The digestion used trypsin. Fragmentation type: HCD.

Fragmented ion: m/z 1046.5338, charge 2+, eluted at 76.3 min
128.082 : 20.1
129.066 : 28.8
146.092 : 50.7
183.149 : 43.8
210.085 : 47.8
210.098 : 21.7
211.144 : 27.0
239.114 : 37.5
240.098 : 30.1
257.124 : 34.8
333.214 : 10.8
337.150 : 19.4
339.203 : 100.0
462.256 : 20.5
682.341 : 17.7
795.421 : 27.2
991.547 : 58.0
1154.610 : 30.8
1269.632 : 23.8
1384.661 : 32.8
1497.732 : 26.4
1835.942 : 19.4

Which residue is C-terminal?
Lysine, symbol K.

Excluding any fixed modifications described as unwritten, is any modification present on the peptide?
Negative.

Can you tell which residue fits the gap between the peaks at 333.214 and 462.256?
With a residue mass of 129.043, glutamate (E) matches the gap of 129.042.

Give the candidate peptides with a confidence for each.
- QQPLQLDDYPVSFVESVK [high]

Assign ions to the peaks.
internal-QPL 339.203; y9 991.547; internal-PL-28 183.149; b2-18 239.114; b2 257.124; b12 1384.661; y10 1154.610; b2-17 240.098; y7 795.421; internal-PL 211.144; y13 1497.732; y11 1269.632; y4 462.256; y16 1835.942; b3-17 337.150; internal-PLQLDD 682.341; y3 333.214